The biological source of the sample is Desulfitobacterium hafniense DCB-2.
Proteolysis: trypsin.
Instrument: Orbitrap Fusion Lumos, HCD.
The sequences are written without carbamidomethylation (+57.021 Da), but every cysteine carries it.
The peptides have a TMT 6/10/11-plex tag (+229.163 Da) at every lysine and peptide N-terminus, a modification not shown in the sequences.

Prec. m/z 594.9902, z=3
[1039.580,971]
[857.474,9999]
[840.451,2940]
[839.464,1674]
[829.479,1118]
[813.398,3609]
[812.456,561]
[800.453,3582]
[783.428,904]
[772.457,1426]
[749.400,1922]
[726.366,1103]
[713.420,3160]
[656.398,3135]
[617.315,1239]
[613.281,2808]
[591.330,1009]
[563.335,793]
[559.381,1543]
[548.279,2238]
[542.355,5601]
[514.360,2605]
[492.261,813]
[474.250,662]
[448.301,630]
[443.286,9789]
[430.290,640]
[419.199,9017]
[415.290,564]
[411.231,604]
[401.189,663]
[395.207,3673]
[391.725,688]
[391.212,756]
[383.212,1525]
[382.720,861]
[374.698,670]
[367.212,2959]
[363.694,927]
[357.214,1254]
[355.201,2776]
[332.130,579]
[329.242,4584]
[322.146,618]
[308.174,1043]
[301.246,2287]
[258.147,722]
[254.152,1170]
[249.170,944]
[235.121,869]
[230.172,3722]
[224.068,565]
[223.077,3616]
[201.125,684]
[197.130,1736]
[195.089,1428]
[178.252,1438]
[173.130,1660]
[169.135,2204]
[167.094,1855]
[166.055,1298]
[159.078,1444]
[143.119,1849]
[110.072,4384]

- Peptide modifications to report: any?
  Yes; oxidation on M16.

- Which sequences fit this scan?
  VNVNGSGISLGHPVGM(+15.99) (confident)

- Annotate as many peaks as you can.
  H immonium (110.072), y2-CH4SO (159.078), y1 (166.055), GH-CO internal (167.094), PV-CO internal (169.135), IS-CO internal (173.130), GH internal (195.089), PV internal (197.130), IS internal (201.125), y2 (223.077), cleaved tag (230.172), HP internal (235.121), PVG internal (254.152), y3-CH4SO (258.147), a1 (301.246), LGH internal (308.174), y3 (322.146), b1 (329.242), y4-CH4SO (355.201), GHPV internal (391.212), SLGH internal (395.207), y4-H2O (401.189), a2 (415.290), y4 (419.199), b2 (443.286), y10++ (492.261), a3 (514.360), b3 (542.355), y6 (613.281), b4 (656.398), b5 (713.420), y7 (726.366), y8-CH4SO (749.400), a6 (772.457), b6-NH3 (783.428), b6 (800.453), y8 (813.398), a7 (829.479), b7-H2O (839.464), b7-NH3 (840.451), b7 (857.474), b9-H2O (1039.580)

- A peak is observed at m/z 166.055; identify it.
  m/z 166.055 is labelled y1, which refers to the last residue (M), charge 1+.

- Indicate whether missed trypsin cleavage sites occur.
  No site was missed.